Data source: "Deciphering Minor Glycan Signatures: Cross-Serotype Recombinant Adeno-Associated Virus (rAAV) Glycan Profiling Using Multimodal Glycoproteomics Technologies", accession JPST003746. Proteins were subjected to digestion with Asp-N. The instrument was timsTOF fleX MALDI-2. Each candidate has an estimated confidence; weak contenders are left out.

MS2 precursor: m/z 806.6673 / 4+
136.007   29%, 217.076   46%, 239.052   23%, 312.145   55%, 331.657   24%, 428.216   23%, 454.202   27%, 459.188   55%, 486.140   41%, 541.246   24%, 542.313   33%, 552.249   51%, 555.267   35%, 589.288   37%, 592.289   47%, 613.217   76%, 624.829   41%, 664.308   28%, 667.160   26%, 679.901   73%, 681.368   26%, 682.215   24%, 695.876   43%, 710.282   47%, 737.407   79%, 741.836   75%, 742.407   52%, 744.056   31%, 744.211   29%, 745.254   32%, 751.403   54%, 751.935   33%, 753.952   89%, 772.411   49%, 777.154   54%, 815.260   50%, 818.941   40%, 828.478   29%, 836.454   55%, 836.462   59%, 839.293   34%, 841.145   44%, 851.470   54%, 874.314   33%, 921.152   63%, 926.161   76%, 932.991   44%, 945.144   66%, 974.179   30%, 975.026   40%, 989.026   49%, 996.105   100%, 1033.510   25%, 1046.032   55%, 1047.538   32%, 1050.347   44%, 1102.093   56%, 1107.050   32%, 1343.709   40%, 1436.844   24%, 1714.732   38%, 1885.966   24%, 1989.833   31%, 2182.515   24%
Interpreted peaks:
- y6, 592.29
- b13++, 751.40
- b17++, 989.03
- b18++, 1046.03
- b13-H2O++, 742.41
Call: DRVITTSTRTWALPTYNNHLYKQISSAS, 0.60